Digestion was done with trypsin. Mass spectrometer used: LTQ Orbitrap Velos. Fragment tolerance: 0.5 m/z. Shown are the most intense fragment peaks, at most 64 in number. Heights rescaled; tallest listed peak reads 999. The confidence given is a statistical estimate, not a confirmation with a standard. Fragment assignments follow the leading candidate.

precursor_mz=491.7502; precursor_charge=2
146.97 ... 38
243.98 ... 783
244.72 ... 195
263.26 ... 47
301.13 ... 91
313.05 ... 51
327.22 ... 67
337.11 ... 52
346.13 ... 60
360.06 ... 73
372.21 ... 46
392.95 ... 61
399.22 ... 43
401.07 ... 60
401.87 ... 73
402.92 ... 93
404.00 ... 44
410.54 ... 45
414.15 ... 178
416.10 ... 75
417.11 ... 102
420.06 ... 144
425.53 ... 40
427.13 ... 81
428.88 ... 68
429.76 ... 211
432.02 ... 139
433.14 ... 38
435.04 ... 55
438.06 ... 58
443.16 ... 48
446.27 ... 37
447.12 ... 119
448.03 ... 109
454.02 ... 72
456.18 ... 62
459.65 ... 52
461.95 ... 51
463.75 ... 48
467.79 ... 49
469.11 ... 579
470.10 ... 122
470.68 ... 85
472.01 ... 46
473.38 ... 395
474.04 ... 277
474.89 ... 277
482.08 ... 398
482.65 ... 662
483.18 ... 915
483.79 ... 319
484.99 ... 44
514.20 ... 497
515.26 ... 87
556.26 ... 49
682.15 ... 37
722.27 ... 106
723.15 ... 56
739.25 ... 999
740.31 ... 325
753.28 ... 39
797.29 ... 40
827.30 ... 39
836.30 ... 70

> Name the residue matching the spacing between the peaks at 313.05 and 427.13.
gap=114.08; residue=asparagine (N); residue mass=114.04

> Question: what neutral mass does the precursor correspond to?
981.486 Da [(m/z − 1.00728) × 2].

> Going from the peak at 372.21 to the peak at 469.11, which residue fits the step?
The separation is 96.90, consistent with proline (P) at residue mass 97.05.

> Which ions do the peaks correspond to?
146.97 y1+, 243.98 y2+, 313.05 b3+, 372.21 y3+, 427.13 b4+, 469.11 y4+, 470.10 y4+ 13C, 482.65 parent-H2O++, 514.20 b5+, 515.26 b5+ 13C, 556.26 y5+, 722.27 b7-NH3+, 723.15 b7-NH3+ 13C, 739.25 b7+, 740.31 b7+ 13C, 836.30 b8+

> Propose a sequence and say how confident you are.
VVNNSPQPQ
Confidence: 98%